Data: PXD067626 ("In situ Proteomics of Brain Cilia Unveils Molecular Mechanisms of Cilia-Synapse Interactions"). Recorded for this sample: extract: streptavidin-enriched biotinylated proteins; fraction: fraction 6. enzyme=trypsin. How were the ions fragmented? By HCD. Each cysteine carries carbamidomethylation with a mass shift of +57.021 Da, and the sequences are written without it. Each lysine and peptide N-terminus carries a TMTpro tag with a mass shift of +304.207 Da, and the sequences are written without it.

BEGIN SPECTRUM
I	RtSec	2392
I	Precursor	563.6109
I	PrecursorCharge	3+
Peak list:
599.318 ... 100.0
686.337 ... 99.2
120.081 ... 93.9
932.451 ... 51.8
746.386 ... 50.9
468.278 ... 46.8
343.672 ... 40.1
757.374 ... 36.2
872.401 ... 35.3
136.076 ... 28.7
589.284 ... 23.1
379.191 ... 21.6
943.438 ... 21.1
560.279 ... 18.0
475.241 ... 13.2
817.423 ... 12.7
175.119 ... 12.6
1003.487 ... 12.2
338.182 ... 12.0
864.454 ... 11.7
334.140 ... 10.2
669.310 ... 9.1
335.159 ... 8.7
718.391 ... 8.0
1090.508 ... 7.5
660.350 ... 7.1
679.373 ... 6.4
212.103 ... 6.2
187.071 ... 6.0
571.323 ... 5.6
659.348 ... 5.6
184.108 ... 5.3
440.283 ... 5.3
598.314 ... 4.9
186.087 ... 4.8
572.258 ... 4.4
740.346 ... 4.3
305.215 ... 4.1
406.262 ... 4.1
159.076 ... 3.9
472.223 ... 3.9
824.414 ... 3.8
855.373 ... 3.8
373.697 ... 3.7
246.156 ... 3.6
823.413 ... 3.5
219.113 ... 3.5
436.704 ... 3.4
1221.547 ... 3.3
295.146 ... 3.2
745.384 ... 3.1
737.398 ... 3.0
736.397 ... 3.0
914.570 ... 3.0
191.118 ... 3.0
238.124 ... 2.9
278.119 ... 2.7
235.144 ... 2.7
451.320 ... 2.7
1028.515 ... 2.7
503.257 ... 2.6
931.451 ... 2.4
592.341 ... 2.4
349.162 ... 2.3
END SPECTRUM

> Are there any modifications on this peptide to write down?
Negative.

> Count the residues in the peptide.
11 residues.

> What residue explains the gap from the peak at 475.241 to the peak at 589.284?
For a gap of 114.043, the match is asparagine (N), with residue mass 114.043.

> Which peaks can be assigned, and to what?
m/z 175.119: y1 +R
m/z 338.182: y2 +Y
m/z 475.241: y3 +H
m/z 238.124: y3 2+
m/z 589.284: y4 +N
m/z 295.146: y4 2+
m/z 686.337: y5 +P
m/z 343.672: y5 2+
m/z 757.374: y6 +A
m/z 379.191: y6 2+
m/z 872.401: y7 +D
m/z 436.704: y7 2+
m/z 943.438: y8 +A
m/z 472.223: y8 2+
m/z 1090.508: y9 +F
m/z 1221.547: y10 +M
m/z 468.278: b1 +Y
m/z 599.318: b2 +M
m/z 746.386: b3 +F
m/z 817.423: b4 +A
m/z 932.451: b5 +D
m/z 1003.487: b6 +A
m/z 572.258: y4-NH3
m/z 669.310: y5-NH3
m/z 335.159: y5-NH3 2+
m/z 740.346: y6-NH3
m/z 855.373: y7-NH3
m/z 440.283: a1
m/z 571.323: a2
m/z 718.391: a3
m/z 159.076: int(AD-CO)
m/z 184.108: int(PN-CO)
m/z 187.071: int(AD)
m/z 191.118: int(FA-CO)
m/z 212.103: int(PN)
m/z 219.113: int(FA)
m/z 334.140: int(FAD)
m/z 349.162: int(PNH)
m/z 120.081: imm F
m/z 136.076: imm Y
m/z 305.215: tag ion

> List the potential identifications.
YMFADAPNHYR
Match confidence: very high

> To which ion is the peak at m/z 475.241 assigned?
m/z 475.241: y3, the last 3 residues (HYR), charge 1+.